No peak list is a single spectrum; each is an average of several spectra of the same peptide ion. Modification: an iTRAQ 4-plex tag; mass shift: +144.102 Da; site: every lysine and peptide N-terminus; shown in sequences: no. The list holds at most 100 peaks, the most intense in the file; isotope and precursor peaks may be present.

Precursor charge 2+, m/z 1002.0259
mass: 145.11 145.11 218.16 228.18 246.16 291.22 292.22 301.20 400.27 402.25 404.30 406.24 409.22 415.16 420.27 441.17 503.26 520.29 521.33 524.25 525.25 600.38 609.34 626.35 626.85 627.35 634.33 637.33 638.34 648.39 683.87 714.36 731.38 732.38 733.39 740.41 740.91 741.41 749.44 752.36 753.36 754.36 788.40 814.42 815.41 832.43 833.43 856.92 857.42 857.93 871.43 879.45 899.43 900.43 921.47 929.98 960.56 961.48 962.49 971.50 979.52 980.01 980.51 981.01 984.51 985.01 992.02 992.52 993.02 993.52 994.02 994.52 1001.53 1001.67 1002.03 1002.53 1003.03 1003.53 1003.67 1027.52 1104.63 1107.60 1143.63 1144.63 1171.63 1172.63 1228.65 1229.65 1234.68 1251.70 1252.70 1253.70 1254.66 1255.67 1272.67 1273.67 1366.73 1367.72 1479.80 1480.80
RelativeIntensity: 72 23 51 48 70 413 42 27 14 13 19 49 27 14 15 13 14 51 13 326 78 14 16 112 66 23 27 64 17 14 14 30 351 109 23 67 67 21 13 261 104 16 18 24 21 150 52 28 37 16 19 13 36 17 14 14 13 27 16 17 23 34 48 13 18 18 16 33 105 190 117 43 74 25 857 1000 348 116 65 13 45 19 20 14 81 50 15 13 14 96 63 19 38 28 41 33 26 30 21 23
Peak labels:
1002.53  prec^2 isotope
1002.03  prec^2
291.22  y1
731.38  y5
1003.03  prec^2 2nd isotope
524.25  b3
752.36  b5
993.52  prec-17^2
832.43  y6
994.02  prec-17^2 isotope
1003.53  prec^2 3rd isotope
626.35  y8^2
732.38  y5 isotope
993.02  prec-18^2
753.36  b5 isotope
1251.70  y8
1171.63  b7
525.25  b3 isotope
145.11  tag ion
246.16  b1
740.91  y10^2 isotope
740.41  y10^2
626.85  y8^2 isotope
637.33  b4
1252.70  y8 isotope
833.43  y6 isotope
218.16  a1
520.29  y3
1172.63  b7 isotope
406.24  y2
1104.63  y7
994.52  prec-17^2 2nd isotope
292.22  y1 isotope
1272.67  b8
1254.66  b8-18
857.42  b12^2 isotope
899.43  b6
1273.67  b8 isotope
714.36  y5-17
1367.72  y9 isotope
1255.67  b8-18 isotope
856.92  b12^2
634.33  y4
409.22  b2
1366.73  y9
814.42  y6-18
627.35  y8^2 2nd isotope
733.39  y5 2nd isotope
1480.80  y10 isotope
815.41  y6-17
741.41  y10^2 2nd isotope
1479.80  y10
1143.63  a7
871.43  a6
1253.70  y8 2nd isotope
638.34  b4 isotope
900.43  b6 isotope
857.93  b12^2 2nd isotope
754.36  b5 2nd isotope
609.34  a4
420.27  FK internal
683.87  y9^2
1234.68  y8-17
503.26  y3-17
1144.63  a7 isotope
648.39  LDFK internal
521.33  FKT internal
879.45  y12^2
441.17  PNND internal
What it could be:
#1 TYDLDFKTPNNDK - confident
Share of listed intensity explained: 90%; Protein match: Enolase (ENO, Q8IJN7); Species: Plasmodium falciparum

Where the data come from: The biological source of the sample is Plasmodium falciparum. Ions fragmented via HCD.